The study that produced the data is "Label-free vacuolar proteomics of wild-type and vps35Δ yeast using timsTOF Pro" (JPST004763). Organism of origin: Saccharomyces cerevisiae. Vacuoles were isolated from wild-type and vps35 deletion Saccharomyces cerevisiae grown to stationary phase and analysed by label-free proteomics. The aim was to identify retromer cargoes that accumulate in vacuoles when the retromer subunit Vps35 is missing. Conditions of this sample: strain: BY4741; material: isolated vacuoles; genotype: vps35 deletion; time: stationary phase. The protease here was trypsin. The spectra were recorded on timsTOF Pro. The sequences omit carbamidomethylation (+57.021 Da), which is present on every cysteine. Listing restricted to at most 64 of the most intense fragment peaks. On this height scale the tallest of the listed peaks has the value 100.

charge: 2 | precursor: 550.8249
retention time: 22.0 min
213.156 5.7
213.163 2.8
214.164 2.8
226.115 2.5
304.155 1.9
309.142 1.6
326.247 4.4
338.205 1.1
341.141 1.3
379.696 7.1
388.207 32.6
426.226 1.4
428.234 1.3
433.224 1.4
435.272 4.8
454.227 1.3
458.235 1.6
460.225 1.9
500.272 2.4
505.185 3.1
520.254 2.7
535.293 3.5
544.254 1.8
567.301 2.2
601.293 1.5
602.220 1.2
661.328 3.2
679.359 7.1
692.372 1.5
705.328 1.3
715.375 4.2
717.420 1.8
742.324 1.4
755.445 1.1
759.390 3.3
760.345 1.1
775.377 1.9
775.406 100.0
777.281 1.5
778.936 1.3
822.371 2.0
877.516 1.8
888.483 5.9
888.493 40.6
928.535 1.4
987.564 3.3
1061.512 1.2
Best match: IVLPQDLFR (prob. 0.99)
Mods: none
Intensity explained: 71%
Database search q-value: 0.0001
What each peak is: y3 435.272 | y6 775.406 | y6++ 388.207 | y7 888.493 | y8 987.564 | b2 213.163 | b3 326.247 | y5-NH3 661.328 | y6-NH3++ 379.696 | internal LPQD 454.227